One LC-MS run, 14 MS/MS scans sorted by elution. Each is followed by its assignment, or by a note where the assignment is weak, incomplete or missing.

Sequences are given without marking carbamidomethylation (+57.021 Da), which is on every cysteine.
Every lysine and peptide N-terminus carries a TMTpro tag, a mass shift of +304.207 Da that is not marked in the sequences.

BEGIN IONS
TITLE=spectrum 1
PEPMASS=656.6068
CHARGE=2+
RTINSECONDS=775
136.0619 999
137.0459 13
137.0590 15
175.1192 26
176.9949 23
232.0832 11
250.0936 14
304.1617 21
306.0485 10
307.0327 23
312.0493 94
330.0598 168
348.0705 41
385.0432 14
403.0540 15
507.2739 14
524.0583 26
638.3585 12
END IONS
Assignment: unknown

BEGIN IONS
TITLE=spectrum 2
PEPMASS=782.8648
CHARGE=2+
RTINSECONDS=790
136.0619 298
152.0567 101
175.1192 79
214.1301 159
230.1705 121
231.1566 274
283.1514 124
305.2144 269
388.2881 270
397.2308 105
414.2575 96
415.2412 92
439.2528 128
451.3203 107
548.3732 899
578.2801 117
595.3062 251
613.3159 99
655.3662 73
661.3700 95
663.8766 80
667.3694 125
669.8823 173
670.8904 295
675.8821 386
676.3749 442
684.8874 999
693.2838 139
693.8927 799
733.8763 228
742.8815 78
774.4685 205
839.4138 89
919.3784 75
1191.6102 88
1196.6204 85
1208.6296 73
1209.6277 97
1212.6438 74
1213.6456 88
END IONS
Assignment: not identified

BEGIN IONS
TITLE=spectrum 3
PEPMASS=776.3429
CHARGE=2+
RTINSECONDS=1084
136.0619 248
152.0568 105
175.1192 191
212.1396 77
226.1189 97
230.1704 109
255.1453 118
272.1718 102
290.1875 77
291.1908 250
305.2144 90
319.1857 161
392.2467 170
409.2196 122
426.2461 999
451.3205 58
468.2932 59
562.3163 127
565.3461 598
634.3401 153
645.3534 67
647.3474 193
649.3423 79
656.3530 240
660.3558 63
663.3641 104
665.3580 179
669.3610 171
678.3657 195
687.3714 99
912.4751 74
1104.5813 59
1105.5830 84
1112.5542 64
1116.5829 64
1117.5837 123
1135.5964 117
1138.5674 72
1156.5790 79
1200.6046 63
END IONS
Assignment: STS[+79.9663]TPTS[+79.9663]PGPR, probability 35% / STST[+79.9663]PTS[+79.9663]PGPR, probability 35% / ST[+79.9663]STPTS[+79.9663]PGPR, probability 15% / another sequence or form, probability 15%
Protein match: Ataxin-2-like protein (Atxn2l, Q7TQH0)
Position in protein: 681-691
Matched peaks (first sequence): {"175.1192": "y1", "255.1453": "y2-NH3", "272.1718": "y2", "305.2144": "whole tag", "392.2467": "b1", "409.2196": "y4-NH3", "426.2461": "y4", "562.3163": "b3-H3PO4", "663.3641": "b4-H3PO4"}

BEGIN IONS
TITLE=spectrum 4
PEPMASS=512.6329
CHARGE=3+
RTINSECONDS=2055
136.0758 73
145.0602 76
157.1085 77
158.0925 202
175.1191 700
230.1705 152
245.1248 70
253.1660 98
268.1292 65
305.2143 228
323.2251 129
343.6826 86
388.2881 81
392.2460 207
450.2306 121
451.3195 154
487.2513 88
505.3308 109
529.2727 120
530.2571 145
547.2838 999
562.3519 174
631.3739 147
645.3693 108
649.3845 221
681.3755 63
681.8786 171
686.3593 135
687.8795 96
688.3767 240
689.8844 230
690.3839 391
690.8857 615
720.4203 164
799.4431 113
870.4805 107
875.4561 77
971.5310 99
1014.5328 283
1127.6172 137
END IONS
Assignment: SLGLKS[+79.9663]SR, probability 75% / SLGLKSS[+79.9663]R, probability 25%
Protein match: GRB10-interacting GYF protein 1 (Gigyf1, Q99MR1)
Position in protein: 855-862
Matched peaks (first sequence): {"157.1085": "y1-H2O", "158.0925": "y1-NH3", "175.1191": "y1", "245.1248": "y2-NH3", "305.2143": "whole tag", "392.2460": "b1", "505.3308": "b2", "562.3519": "b3", "1014.5328": "y6-NH3", "1127.6172": "y7-NH3"}

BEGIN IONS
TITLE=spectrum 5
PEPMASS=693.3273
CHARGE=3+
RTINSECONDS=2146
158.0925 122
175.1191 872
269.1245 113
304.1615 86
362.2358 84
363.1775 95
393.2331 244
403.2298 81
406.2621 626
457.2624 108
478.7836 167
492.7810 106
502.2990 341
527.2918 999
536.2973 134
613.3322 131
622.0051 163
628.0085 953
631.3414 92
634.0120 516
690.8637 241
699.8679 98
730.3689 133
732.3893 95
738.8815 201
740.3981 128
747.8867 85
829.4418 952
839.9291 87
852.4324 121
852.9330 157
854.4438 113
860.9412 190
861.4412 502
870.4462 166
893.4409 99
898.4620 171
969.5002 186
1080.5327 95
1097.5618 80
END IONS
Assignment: TPGS[+79.9663]RQAS[+79.9663]PTEVVER, probability 50% / T[+79.9663]PGSRQAS[+79.9663]PTEVVER, probability 45%
Protein match: Pumilio homolog 2 (Pum2, Q80U58)
Position in protein: 174-188
Matched peaks (first sequence): {"158.0925": "y1-NH3", "175.1191": "y1", "304.1615": "y2", "393.2331": "b5-H3PO4^2", "403.2298": "y3", "406.2621": "b1", "457.2624": "b6-H3PO4^2", "492.7810": "b7-H3PO4^2", "502.2990": "y4", "613.3322": "y5-H2O", "631.3414": "y5", "732.3893": "y6", "829.4418": "y7", "898.4620": "y8-H3PO4", "969.5002": "y9-H3PO4", "1097.5618": "y10-H3PO4"}

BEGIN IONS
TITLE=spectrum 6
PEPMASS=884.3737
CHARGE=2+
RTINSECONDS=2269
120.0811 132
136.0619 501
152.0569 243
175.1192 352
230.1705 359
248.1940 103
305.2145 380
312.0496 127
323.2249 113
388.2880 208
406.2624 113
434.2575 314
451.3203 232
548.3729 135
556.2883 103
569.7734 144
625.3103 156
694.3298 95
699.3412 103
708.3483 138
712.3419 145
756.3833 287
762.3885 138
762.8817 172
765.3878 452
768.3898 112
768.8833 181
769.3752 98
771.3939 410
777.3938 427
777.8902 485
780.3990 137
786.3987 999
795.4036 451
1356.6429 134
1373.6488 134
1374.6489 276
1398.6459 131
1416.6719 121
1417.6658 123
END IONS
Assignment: ES[+79.9663]GGSRSS[+79.9663]FFSR, probability 30% / ESGGS[+79.9663]RSS[+79.9663]FFSR, probability 10% / ES[+79.9663]GGSRS[+79.9663]SFFSR, probability 10% / ES[+79.9663]GGSRSSFFS[+79.9663]R, probability 10% / another sequence or form, probability 40%
Matched peaks (first sequence): {"120.0811": "immonium F", "175.1192": "y1", "305.2145": "whole tag", "406.2624": "a1", "434.2575": "b1", "556.2883": "y4", "625.3103": "y5-H3PO4", "712.3419": "y6-H3PO4"}

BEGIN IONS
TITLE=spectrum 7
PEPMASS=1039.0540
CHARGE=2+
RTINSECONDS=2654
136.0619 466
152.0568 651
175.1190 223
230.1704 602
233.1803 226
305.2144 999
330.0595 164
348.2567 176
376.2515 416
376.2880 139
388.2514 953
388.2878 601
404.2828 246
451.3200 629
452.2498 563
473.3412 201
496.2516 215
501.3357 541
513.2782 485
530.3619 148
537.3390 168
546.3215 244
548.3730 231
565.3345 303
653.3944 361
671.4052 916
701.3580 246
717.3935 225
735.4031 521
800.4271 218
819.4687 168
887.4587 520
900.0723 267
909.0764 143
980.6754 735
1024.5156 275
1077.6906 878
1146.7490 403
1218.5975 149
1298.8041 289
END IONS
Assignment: M[+15.9949]IST[+79.9663]PS[+79.9663]PKK, probability 90% / M[+15.9949]IS[+79.9663]TPS[+79.9663]PKK, probability 10%
PTMs: oxidation on M1, phosphorylation on T4 and phosphorylation on S6
Protein match: Nuclear cap-binding protein subunit 3 (Ncbp3, Q8BZR9)
Position in protein: 405-413
Order not fixed by the main ion series: S3-S6, P7-K8
Matched peaks (first sequence): {"305.2144": "whole tag", "451.3200": "y1", "452.2498": "b1", "501.3357": "b2-CH4SO", "537.3390": "a2", "565.3345": "b2", "735.4031": "b4-H3PO4", "980.6754": "y3", "1146.7490": "y5-H3PO4"}

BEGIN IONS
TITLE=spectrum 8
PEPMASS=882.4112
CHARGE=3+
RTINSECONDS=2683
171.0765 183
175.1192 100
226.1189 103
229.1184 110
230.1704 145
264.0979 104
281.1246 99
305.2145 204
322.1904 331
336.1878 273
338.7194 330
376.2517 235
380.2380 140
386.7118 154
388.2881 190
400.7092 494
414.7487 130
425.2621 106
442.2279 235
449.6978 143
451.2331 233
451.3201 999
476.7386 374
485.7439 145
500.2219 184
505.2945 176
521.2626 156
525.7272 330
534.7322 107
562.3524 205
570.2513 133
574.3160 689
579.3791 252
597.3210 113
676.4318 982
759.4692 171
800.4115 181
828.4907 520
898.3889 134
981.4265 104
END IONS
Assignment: AES[+79.9663]PETSAVESTQST[+79.9663]PQK, probability 50% / AES[+79.9663]PETS[+79.9663]AVESTQSTPQK, probability 35% / another sequence or form, probability 15%
Protein match: Sister chromatid cohesion protein PDS5 homolog B (Pds5b, Q4VA53)
Position in protein: 1354-1371
Matched peaks (first sequence): {"226.1189": "int. PQ", "229.1184": "int. VE", "305.2145": "whole tag", "338.7194": "y3^2", "376.2517": "b1", "380.2380": "y4-H3PO4^2", "451.3201": "y1", "505.2945": "b2", "562.3524": "y2-NH3", "574.3160": "b3-H3PO4", "579.3791": "y2", "676.4318": "y3", "759.4692": "y4-H3PO4", "800.4115": "b5-H3PO4", "898.3889": "b5", "981.4265": "b6-H2O"}

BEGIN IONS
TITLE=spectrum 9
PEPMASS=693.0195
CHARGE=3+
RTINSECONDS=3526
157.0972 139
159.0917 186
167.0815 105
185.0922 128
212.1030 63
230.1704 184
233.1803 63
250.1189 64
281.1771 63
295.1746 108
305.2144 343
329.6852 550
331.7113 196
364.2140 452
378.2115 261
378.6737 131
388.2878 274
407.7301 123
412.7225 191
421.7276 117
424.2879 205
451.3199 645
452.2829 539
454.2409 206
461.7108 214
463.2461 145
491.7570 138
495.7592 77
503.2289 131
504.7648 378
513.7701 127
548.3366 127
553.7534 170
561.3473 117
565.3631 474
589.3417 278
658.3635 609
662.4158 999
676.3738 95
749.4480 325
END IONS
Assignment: FHS[+79.9663]PSTTWSPNK, probability 99%
PTMs: phosphorylation on S3
Protein match: MKIAA3013 protein (Scaf11, Q6ZPE9)
Position in protein: 846-857
Order not fixed by the main ion series: P4-W8
Matched peaks: {"157.0972": "int. PS-CO", "159.0917": "immonium W", "167.0815": "int. PS-H2O", "185.0922": "int. PS", "212.1030": "int. PN", "295.1746": "b2^2", "305.2144": "whole tag", "329.6852": "b3-H3PO4^2", "331.7113": "y3^2", "378.2115": "b4-H3PO4^2", "378.6737": "b3^2", "421.7276": "b5-H3PO4^2", "424.2879": "a1", "451.3199": "y1", "452.2829": "b1", "461.7108": "b5-H2O^2", "548.3366": "y2-NH3", "561.3473": "a2", "565.3631": "y2", "589.3417": "b2", "658.3635": "b3-H3PO4", "662.4158": "y3", "749.4480": "y4"}

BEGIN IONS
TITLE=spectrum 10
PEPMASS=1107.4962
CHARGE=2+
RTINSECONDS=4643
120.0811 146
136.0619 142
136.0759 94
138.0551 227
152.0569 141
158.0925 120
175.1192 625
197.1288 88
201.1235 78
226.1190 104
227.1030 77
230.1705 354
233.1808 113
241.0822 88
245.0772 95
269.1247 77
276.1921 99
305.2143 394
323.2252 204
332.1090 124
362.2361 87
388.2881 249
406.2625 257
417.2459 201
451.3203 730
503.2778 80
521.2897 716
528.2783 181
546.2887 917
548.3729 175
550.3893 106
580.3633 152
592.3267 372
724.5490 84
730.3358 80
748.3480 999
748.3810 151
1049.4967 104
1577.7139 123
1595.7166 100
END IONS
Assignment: TDASS[+79.9663]ASSFLDSDELER, probability 35% / TDAS[+79.9663]SASSFLDSDELER, probability 30% / TDASSAS[+79.9663]SFLDSDELER, probability 15% / TDASSASS[+79.9663]FLDSDELER, probability 10%
Protein match: RNA-binding protein 39 (Rbm39, Q8VH51)
Position in protein: 330-346
Matched peaks (first sequence): {"120.0811": "immonium F", "158.0925": "y1-NH3", "175.1192": "y1", "245.0772": "int. DE", "305.2143": "whole tag", "332.1090": "int. SDE", "406.2625": "b1", "417.2459": "y3", "503.2778": "b2-H2O", "521.2897": "b2", "528.2783": "y4-H2O", "546.2887": "y4", "592.3267": "b3", "730.3358": "y6-H2O", "748.3480": "y6", "748.3810": "b5-H3PO4", "1595.7166": "y15-H3PO4"}

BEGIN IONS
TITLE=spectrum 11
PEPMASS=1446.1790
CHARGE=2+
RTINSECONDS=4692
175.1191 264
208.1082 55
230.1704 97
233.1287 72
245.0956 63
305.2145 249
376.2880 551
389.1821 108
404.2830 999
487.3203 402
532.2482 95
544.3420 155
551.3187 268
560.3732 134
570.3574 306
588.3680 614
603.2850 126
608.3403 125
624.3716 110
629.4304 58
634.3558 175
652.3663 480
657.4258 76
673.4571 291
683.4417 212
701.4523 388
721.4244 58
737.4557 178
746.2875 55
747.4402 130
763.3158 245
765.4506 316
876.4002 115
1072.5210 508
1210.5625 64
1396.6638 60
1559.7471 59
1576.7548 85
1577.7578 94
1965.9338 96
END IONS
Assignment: VM[+15.9949]TIPYQPM[+15.9949]PASS[+79.9663]PVICAGGQDR, probability 85% / VM[+15.9949]TIPYQPM[+15.9949]PAS[+79.9663]SPVICAGGQDR, probability 10%
PTMs: oxidation on M2, oxidation on M9 and phosphorylation on S13
Protein match: Poly(rC)-binding protein 1 (Pcbp1, P60335)
Position in protein: 178-200
Order not fixed by the main ion series: P5-S13, P14-V15, G19-D22
Matched peaks (first sequence): {"175.1191": "y1", "245.0956": "int. PM[+15.9949]", "305.2145": "whole tag", "376.2880": "a1", "389.1821": "int. PYQ", "404.2830": "b1", "487.3203": "b2-CH4SO", "532.2482": "y5", "551.3187": "b2", "588.3680": "b3-CH4SO", "603.2850": "y6", "624.3716": "a3", "634.3558": "b3-H2O", "652.3663": "b3", "701.4523": "b4-CH4SO", "737.4557": "a4", "746.2875": "y7-NH3", "747.4402": "b4-H2O", "763.3158": "y7", "765.4506": "b4", "876.4002": "y8", "1072.5210": "y10", "1396.6638": "y14-H3PO4"}

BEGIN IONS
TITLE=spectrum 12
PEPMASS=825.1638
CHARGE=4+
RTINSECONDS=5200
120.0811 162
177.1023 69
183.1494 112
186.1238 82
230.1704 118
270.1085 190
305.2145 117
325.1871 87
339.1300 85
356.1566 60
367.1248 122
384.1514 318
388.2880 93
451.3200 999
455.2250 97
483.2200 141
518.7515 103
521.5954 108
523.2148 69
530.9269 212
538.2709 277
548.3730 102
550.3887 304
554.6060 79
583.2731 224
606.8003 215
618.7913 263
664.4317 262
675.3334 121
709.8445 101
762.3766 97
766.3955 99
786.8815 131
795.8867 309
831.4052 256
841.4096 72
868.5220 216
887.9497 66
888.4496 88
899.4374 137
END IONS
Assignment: none found

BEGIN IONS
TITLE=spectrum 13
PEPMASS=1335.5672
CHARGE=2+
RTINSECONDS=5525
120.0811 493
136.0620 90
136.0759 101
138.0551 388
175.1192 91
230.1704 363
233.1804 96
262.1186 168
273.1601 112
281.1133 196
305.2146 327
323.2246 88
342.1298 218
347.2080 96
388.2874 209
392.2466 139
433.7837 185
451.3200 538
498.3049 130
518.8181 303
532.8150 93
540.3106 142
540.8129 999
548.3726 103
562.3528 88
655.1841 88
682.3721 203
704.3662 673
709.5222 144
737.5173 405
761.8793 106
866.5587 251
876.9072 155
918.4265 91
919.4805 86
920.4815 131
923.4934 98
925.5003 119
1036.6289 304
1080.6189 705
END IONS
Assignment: no confident match

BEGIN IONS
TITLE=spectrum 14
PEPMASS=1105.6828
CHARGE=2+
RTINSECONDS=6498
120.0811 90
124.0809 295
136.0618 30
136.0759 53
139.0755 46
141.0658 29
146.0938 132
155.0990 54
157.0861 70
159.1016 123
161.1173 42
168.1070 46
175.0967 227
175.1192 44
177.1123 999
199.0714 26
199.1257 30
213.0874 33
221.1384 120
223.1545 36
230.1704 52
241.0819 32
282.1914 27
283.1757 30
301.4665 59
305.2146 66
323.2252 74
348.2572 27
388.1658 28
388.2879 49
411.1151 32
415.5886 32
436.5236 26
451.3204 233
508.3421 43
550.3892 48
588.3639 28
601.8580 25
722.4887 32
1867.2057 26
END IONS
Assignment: no reliable match

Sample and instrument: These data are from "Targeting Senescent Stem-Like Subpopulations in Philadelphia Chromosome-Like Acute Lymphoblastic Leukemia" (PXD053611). Species: Mus musculus. enzyme=trypsin. Spectra were recorded on Q Exactive HF using HCD fragmentation.